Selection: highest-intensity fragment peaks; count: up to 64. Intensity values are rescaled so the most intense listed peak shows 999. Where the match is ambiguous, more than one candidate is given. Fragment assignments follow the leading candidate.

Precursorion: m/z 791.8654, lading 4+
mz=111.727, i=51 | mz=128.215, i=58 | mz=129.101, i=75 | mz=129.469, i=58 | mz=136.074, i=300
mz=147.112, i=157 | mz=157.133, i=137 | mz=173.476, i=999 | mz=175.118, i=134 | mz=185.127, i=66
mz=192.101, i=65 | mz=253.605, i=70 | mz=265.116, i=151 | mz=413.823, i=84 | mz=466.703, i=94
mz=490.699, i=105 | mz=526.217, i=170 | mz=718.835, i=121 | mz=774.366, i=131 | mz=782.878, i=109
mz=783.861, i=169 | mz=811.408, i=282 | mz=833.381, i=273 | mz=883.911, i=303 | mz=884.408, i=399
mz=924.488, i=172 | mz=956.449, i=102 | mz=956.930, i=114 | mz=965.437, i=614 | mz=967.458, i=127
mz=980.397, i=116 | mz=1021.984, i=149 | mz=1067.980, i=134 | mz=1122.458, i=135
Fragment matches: 175.118 -> y1; 811.408 -> y8; 924.488 -> y9; 718.835 -> y13^2; 782.878 -> y14^2; 833.381 -> y15^2; 883.911 -> y16^2; 965.437 -> y17^2; 1021.984 -> y18^2; 967.458 -> y27^3; 265.116 -> b2; 980.397 -> b9; 1122.458 -> b11; 774.366 -> y14-NH3^2; 956.449 -> y17-H2O^2; 956.930 -> y17-NH3^2; 157.133 -> int AI-CO; 185.127 -> int AI; 136.074 -> imm Y; 884.408 -> y16^2 iso1
Call: YTSQDEQGAAAIYTTQMDEHLGGSAVQHR - probable, 90%
Modifications: none
Monoisotopic mass: 3163.4265 Da
Mass error: +1.9 ppm
Bonds covered: 11 of 28
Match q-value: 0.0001
Residues the ladder does not order: Y1-T2, S3-A9, M17-H20, G22-H28

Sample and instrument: This sample is of Labeo rohita origin. Conditions of this sample: material: intestine tissue; treatment: vehicle (PBS injection); time: 48 hours post infection. Digested with trypsin. Acquisition: HCD on Orbitrap Fusion.